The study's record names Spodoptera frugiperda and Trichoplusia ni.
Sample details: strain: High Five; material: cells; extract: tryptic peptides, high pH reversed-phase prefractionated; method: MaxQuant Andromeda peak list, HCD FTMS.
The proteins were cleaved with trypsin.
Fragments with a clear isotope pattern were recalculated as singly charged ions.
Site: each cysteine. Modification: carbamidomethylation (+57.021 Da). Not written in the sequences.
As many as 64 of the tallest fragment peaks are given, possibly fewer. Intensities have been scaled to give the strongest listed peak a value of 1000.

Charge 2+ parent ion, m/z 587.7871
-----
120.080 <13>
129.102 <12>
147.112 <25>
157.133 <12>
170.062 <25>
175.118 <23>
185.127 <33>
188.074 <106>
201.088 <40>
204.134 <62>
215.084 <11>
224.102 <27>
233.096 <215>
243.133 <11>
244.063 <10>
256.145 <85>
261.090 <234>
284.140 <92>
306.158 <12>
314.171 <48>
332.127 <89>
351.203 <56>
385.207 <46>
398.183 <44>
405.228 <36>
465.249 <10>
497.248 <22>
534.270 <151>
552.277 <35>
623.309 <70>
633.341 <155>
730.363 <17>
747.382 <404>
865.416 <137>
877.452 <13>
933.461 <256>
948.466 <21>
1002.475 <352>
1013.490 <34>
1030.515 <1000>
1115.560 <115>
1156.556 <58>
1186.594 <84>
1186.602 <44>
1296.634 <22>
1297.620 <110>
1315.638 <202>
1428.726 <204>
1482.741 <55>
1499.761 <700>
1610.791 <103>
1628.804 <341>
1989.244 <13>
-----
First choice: GSPWNVEVMR - almost certain, 99%
Modified residues: none
Elemental formula: C51H79N15O15S
Explained intensity: 36%
Cleavages seen: 8 of 9
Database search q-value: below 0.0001
Taxon: Trichoplusia ni
Observed mass: 1173.560 Da
Order not fixed by the main ion series: G1-S2
Fragment assignments: [(1030.515, "y8"), (747.382, "y6"), (933.461, "y7"), (633.341, "y5"), (534.270, "y4"), (398.183, "int. PWN"), (405.228, "y3"), (1013.490, "y8-NH3"), (224.102, "b3-H2O"), (175.118, "y1"), (497.248, "int. PWNV"), (730.363, "y6-NH3"), (306.158, "y2")]